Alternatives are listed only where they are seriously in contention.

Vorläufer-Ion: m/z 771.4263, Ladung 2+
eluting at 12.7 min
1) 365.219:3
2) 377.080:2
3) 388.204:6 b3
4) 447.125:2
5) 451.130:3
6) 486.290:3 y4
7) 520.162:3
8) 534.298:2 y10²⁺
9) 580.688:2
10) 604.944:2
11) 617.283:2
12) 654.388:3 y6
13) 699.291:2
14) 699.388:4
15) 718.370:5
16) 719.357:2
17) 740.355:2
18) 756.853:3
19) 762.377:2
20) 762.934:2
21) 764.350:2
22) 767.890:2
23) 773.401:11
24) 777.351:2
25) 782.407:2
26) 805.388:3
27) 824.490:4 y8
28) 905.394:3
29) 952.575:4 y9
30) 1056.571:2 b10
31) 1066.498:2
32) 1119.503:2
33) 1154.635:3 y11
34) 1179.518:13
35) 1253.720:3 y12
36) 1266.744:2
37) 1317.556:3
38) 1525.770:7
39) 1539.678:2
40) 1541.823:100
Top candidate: C[Carbamidomethyl]KVSN[Deamidated]KGLPAPIEK
Probability correct: 80%

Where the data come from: Sample source (organism): Homo sapiens. Digestion enzyme: trypsin. The measurements were made on maXis.